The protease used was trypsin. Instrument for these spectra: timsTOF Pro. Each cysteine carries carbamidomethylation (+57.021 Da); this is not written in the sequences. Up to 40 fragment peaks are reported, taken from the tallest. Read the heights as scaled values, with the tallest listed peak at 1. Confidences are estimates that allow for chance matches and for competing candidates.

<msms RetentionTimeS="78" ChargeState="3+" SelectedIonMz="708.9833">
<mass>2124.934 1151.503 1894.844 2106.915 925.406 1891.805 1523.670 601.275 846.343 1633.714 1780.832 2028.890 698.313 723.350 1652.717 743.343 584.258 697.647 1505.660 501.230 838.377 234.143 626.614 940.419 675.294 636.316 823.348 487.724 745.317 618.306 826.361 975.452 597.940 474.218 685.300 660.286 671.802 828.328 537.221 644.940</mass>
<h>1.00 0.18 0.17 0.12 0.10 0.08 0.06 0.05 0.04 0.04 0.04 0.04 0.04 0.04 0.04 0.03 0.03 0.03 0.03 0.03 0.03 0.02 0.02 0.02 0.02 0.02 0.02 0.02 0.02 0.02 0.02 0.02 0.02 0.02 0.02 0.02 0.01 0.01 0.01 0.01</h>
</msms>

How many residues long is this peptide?
A total of 19 residues.

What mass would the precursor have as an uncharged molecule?
Neutral mass = 3 × (m/z − 1.00728) = 2123.928 Da.

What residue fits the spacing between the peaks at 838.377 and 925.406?
The two peaks differ by 87.029; this matches serine (S), residue mass 87.032.

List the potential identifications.
TEDKQEDKPESDSSSLDSK - 0.99

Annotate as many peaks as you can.
2124.93 is prec; 1151.50 is y11; 1894.84 is y17; 925.41 is y9; 1891.81 is b17; 1523.67 is y14; 846.34 is b7; 1633.71 is y15-H2O; 723.35 is y7; 584.26 is b5-H2O; 1505.66 is y14-H2O; 501.23 is EDKQ internal; 838.38 is y8; 234.14 is y2; 636.32 is y6; 823.35 is b15-H2O^2; 487.72 is b8^2; 745.32 is b13^2; 618.31 is y6-H2O; 826.36 is y15^2; 474.22 is b4; 828.33 is b7-H2O

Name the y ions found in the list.
y2, y6, y7, y8, y9, y11, y14, y15 and y17.

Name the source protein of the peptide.
Protein starmaker-like isoform X1 (LOC113062029, A0A6P6LS37, Carassius auratus), residues 399 to 417 (not unique: other genes encoding it, 1).